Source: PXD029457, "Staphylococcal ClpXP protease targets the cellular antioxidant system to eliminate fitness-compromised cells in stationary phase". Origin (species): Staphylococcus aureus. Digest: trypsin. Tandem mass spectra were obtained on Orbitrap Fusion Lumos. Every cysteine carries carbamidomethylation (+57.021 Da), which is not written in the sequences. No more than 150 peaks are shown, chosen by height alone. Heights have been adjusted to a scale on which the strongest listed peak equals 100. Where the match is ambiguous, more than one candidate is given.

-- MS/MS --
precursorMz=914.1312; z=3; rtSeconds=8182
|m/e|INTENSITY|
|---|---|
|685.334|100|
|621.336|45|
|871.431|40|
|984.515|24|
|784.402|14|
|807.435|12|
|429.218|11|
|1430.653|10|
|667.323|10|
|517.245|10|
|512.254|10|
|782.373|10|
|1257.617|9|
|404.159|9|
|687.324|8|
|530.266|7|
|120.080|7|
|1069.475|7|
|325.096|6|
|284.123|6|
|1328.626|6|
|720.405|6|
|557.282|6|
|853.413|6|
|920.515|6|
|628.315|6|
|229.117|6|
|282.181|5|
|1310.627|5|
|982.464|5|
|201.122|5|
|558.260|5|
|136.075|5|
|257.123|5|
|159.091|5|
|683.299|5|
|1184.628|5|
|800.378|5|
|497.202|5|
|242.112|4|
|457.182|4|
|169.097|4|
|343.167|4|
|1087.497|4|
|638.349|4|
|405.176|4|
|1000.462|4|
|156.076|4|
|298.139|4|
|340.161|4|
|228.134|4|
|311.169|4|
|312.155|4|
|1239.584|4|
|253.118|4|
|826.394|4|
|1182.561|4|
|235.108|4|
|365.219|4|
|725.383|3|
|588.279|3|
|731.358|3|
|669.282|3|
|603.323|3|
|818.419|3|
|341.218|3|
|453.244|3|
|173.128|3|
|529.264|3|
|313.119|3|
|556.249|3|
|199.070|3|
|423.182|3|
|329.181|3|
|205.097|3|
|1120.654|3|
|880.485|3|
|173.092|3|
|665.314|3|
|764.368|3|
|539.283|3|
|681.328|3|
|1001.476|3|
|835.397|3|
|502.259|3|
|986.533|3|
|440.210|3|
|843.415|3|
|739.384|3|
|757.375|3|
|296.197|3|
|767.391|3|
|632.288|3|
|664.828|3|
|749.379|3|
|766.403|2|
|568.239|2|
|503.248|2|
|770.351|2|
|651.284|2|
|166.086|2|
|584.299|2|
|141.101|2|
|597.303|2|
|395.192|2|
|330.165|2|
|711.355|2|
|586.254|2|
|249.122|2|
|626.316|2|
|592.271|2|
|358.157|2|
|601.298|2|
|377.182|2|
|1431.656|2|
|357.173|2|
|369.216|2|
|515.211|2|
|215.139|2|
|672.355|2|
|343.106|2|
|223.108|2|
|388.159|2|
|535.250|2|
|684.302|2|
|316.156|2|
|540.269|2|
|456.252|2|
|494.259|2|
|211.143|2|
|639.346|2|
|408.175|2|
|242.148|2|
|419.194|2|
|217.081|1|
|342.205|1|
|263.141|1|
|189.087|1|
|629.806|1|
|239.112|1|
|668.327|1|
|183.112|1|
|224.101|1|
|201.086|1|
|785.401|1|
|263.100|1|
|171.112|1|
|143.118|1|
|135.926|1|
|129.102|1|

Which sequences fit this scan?
ATSYYTLAESLGAVESLISVPALM(ox)TH
Confidence: 99%

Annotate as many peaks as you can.
y1 156.08
y2 257.12
y3 404.16
y4 517.25
y5 588.28
y6 685.33
y6^2 343.17
y7 784.40
y9 984.52
y11 1184.63
b2 173.09
b4 423.18
b5 586.25
b7 800.38
b8 871.43
b9 1000.46
b10 1087.50
b12 1257.62
b13 1328.63
y2-H2O 239.11
y3-CH4SO 340.16
y4-CH4SO 453.24
y6-CH4SO 621.34
y6-H2O 667.32
y6-CH4SO^2 311.17
y7-CH4SO 720.41
y7-H2O 766.40
y8-CH4SO 807.44
y9-CH4SO 920.52
b3-H2O 242.11
b4-H2O 405.18
b5-H2O 568.24
b6-H2O 669.28
b7-H2O 782.37
b8-H2O 853.41
b9-H2O 982.46
b10-H2O 1069.48
b11-H2O 1182.56
b12-H2O 1239.58
b13-H2O 1310.63
a4 395.19
int PA-CO 141.10
int LG-CO 143.12
int PA 169.10
int LG 171.11
int SL-CO 173.13
int SL-H2O 183.11
int TS 189.09
int ES-H2O 199.07
int AE 201.09
int SL 201.12
int TL 215.14
int ES 217.08
int GAV 228.13
int VE 229.12
int LGA 242.15
int PAL 282.18
int ESL-H2O 312.16
int SLGA 329.18
int ESL 330.17
int LGAV 341.22
int GAVE 357.17
int PALM(ox) 429.22
int TSYY 515.21
int PALM(ox)T 530.27
imm. Y 136.08
y6-H2O M+1 668.33
y7 M+1 785.40

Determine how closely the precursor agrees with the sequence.
The mass error is +1.5 ppm, as the calculated m/z is 914.1298.

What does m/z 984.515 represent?
m/z 984.515 = y9; the last 9 residues (ISVPALMTH), charge 1+.

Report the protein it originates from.
Cystathionine gamma-lyase and homocysteine gamma-lyase for reverse transsulfuration pathway (mccB, A0A0U1MFC1), residues 314 to 339 (other genes whose proteins hold it: 9).

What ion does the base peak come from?
m/z 685.334 is assigned as y6, that is, the last 6 residues (PALMTH), charge 1+.